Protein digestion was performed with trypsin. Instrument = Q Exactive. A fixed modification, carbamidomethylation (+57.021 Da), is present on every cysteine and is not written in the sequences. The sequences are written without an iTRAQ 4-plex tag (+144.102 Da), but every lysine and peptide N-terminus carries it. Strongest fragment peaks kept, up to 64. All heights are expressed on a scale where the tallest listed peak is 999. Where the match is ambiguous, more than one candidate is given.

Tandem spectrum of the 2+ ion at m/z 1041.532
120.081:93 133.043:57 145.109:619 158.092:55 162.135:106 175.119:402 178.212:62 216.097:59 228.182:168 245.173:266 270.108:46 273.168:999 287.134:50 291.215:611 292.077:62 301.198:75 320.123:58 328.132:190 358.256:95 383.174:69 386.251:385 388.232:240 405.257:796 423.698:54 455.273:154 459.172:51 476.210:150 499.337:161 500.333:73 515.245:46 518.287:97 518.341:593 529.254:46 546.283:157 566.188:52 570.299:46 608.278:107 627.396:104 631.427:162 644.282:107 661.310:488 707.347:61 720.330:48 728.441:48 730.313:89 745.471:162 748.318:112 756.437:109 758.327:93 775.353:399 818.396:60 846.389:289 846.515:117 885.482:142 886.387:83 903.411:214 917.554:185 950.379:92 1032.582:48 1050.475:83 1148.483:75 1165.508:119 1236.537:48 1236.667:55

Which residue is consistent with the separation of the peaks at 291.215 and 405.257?
The gap comes to 114.042. The residue that fits is asparagine (N), residue mass 114.043.

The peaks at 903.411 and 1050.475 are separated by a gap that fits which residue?
Taking the difference yields 147.064, in agreement with phenylalanine (F), residue mass 147.068.

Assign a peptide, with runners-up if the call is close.
1) QLCDNAGFDATNILNK (confidence 99%)

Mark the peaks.
120.081 [immonium F], 133.043 [immonium C(cam)], 145.109 [intact tag], 216.097 [TN internal], 245.173 [a1], 273.168 [b1], 287.134 [ATN internal], 291.215 [y1], 320.123 [GFD internal], 358.256 [a2], 386.251 [b2], 388.232 [y2-NH3], 405.257 [y2], 500.333 [y3-H2O], 518.287 [a3], 518.341 [y3], 529.254 [b3-NH3], 546.283 [b3], 631.427 [y4], 644.282 [b4-NH3], 661.310 [b4], 728.441 [y5-NH3], 745.471 [y5], 758.327 [b5-NH3], 775.353 [b5], 818.396 [a6], 846.389 [b6], 846.515 [y6], 886.387 [b7-NH3], 903.411 [b7], 917.554 [y7], 1032.582 [y8], 1050.475 [b8], 1148.483 [b9-NH3], 1165.508 [b9], 1236.537 [b10], 1236.667 [y10]

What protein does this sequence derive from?
T-complex protein 1 subunit eta (Cct7, P80313), residues 448 to 463.

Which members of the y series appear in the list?
y1, y2, y3, y4, y5, y6, y7, y8 and y10.